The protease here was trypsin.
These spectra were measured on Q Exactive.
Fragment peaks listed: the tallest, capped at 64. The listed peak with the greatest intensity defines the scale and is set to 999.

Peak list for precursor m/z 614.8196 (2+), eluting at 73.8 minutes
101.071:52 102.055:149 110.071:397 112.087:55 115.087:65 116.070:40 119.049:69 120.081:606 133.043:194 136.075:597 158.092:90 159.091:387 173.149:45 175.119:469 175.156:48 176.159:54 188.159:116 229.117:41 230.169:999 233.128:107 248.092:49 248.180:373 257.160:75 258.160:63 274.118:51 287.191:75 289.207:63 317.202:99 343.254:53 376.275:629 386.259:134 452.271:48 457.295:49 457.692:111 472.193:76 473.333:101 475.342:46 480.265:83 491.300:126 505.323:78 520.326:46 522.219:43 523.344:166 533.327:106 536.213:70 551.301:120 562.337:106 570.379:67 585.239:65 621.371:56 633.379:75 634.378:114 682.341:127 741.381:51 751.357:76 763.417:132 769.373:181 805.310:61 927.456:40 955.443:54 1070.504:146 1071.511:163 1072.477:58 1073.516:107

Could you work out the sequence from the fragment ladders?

The neutral mass calculated from the precursor m/z 614.8196 and charge 2+ is 1227.625 Da.

Starting from a proton (1.007), the b series reads from the N-terminus:
b1 317.202: +316.195 = S with the terminal +229.16
b2 480.265: +163.063 = Y
b3 551.301: +71.036 = A
b4 682.341: +131.040 = M
b5 769.373: +87.032 = S
b6 955.443: +186.070 = W
Between the last b ion and the whole peptide (MH+ - H2O): 255.18 = a gap consistent with R + V

Putting the steps together: (+229.16)-SYAMSW[255.18 Da]. This is not a full sequence.

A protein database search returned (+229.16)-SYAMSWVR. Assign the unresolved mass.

255.18 Da is VR, whose residues add up to 255.170.
The peptide's calculated mass is 1227.627 Da.

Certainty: near certain
Ion assignments:
mz,ion
175.119,y1
317.202,b1
480.265,b2
551.301,b3
682.341,b4
769.373,b5
955.443,b6
158.092,y1-NH3
257.160,y2-NH3
751.357,b5-H2O
289.207,a1
452.271,a2
741.381,a5
927.456,a6
112.087,Imm-R-NH3
136.075,Imm-Y
159.091,Imm-W
230.169,intact tag